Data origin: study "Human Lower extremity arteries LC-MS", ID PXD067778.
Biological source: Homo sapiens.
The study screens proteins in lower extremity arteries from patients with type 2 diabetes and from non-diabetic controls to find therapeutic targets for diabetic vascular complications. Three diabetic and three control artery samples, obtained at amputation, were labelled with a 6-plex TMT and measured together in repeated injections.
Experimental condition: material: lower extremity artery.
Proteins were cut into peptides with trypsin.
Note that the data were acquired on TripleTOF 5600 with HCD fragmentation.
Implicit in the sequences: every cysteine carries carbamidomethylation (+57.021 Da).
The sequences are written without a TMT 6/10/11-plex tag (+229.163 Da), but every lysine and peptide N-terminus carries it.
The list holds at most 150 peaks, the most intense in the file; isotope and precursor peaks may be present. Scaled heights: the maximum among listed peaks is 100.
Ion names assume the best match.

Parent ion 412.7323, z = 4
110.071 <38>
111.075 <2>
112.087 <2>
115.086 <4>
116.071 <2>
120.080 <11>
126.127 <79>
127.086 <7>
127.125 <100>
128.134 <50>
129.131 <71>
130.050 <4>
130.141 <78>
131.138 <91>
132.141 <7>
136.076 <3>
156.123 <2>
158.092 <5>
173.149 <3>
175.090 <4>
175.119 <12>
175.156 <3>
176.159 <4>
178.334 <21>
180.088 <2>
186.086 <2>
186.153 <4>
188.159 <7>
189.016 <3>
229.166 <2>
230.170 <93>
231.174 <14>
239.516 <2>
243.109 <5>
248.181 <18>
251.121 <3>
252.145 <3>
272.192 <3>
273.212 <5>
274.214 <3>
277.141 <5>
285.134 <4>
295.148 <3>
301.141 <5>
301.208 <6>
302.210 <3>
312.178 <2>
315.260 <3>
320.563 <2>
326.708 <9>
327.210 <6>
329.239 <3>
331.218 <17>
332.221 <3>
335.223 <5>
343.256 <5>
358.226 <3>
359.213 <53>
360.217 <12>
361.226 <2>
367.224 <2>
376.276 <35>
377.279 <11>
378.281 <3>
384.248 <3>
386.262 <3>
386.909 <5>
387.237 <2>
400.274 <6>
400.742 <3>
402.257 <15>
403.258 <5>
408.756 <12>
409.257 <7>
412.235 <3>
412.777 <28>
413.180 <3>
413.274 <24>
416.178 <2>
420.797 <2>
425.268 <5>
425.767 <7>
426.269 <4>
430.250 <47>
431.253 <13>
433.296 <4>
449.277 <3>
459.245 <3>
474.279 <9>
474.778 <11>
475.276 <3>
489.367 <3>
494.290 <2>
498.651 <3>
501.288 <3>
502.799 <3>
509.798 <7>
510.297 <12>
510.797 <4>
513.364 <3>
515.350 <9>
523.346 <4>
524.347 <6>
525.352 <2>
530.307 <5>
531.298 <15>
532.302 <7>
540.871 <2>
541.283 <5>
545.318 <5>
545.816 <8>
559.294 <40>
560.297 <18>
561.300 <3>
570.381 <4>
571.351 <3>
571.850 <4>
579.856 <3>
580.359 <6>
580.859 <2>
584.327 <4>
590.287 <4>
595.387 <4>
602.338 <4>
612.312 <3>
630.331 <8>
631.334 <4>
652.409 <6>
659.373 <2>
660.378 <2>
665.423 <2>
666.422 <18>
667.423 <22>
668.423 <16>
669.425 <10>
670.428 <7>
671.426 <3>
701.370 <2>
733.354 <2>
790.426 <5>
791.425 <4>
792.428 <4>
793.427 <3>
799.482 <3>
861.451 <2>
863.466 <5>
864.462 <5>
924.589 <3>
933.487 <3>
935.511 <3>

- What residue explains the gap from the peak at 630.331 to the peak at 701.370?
  The residue mass of alanine (A) is 71.037, which matches the gap of 71.039.

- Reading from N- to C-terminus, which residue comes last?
  K, that is, lysine.

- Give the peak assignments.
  {"376.276": "y1", "335.223": "y3^2", "408.756": "y4^2", "474.279": "y5^2", "509.798": "y6^2", "545.318": "y7^2", "359.213": "b1", "430.250": "b2", "559.294": "b3", "630.331": "b4", "701.370": "b5", "515.350": "y2-17", "652.409": "y3-17", "326.708": "y3-17^2", "799.482": "y4-17", "501.288": "y6-17^2", "541.283": "b3-18", "331.218": "a1", "402.257": "a2", "531.298": "a3", "602.338": "a4", "285.134": "int FH", "416.178": "int MFH", "110.071": "imm. H", "112.087": "imm. R-17", "120.080": "imm. F", "230.170": "intact tag", "126.127": "tag reporter", "127.125": "tag reporter", "128.134": "tag reporter", "129.131": "tag reporter", "130.141": "tag reporter", "131.138": "tag reporter", "111.075": "imm. H+i", "132.141": "tag reporter+i", "231.174": "intact tag+i", "327.210": "y3-17^2+i", "332.221": "a1+i", "360.217": "b1+i", "377.279": "y1+i", "378.281": "y1+2i", "403.258": "a2+i", "409.257": "y4^2+i", "431.253": "b2+i", "532.302": "a3+i", "560.297": "b3+i", "561.300": "b3+2i", "631.334": "b4+i"}

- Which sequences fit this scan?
  EAEAAMFHRK
Estimated probability: 0.99

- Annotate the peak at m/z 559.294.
  The annotation at m/z 559.294 is b3, which stands for the first 3 residues (EAE), charge 1+.